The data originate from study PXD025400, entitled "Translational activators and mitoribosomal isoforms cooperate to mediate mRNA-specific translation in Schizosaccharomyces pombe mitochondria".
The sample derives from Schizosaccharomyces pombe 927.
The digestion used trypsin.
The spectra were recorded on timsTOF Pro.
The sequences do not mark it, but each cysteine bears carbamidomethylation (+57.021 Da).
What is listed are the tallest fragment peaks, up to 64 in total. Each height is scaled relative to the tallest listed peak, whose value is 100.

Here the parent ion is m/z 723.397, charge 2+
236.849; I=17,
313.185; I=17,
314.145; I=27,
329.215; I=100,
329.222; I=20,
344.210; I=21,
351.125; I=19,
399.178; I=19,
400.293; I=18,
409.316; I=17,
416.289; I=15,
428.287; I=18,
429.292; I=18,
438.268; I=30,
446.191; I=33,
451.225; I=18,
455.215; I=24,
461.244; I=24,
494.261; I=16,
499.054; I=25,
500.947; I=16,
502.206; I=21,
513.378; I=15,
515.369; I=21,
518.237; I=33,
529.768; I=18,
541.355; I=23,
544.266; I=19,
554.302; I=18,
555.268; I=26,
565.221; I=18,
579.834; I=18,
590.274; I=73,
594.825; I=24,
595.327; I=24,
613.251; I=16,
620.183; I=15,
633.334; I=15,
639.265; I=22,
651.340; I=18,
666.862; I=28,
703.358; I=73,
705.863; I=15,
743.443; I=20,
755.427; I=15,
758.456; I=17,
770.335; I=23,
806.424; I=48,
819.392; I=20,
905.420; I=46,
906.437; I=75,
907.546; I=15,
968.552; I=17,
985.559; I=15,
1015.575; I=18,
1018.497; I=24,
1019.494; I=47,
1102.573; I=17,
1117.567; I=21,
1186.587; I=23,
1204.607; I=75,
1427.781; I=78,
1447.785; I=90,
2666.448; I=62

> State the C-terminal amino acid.
The residue is lysine (K).

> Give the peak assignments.
461.244  y5
590.274  y6 +E
703.358  y7 +L
905.420  y9 +SD
1018.497  y10 +L
1117.567  y11 +V
1204.607  y12 +S
666.862  y13++ +K
329.215  b3 +LKS
428.287  b4 +V
743.443  b7 +LSD
985.559  b9 +LE
1186.587  y12-H2O
400.293  a4

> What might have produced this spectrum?
LKSVLSDLEGAEGK
Probability: 99%
Lower-ranked matches: none close

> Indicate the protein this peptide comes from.
Heat shock protein 78, mitochondrial (hsp78, O74402), residues 192 to 205.

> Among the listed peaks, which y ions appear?
y5, y6, y7, y9, y10, y11, y12 and y13.

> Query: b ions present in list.
b3, b4, b7 and b9.

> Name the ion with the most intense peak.
Assignment for m/z 329.215: b3, i.e. the first 3 residues (LKS), charge 1+.